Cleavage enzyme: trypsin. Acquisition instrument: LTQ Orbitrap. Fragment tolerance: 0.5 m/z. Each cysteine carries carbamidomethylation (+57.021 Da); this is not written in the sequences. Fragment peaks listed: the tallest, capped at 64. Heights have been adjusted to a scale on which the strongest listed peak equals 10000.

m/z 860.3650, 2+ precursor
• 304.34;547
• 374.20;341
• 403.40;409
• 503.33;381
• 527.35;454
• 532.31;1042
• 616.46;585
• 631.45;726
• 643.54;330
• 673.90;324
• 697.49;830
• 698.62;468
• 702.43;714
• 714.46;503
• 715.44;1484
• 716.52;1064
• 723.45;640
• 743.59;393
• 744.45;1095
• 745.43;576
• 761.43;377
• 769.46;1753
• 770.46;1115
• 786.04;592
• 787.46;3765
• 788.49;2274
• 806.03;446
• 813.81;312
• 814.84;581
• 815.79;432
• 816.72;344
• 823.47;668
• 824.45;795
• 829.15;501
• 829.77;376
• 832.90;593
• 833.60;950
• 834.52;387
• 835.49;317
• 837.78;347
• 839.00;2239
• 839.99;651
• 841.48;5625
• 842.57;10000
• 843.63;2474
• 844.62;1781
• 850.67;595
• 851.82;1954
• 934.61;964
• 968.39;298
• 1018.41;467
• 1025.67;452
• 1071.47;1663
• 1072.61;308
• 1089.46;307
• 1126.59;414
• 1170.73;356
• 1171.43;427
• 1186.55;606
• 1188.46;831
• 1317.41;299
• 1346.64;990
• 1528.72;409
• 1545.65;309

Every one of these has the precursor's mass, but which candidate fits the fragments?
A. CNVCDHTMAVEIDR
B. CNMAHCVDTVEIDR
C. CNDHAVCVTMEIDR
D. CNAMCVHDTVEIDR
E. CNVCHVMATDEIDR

A - CNVCDHTMAVEIDR.

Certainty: firm
Matched peaks:
403.40,y3
532.31,y4
631.45,y5
702.43,y6
833.60,y7
934.61,y8
1186.55,y10
1346.64,y11
673.90,y11^2
723.45,y12^2
374.20,b3
1018.41,b8
1089.46,b9
1188.46,b10
1317.41,b11
1545.65,b13
769.46,b6-NH3
1171.43,b10-NH3
1528.72,b13-NH3
1071.47,y9 or b9-H2O
770.46,b6-NH3 M+1
834.52,y7 M+1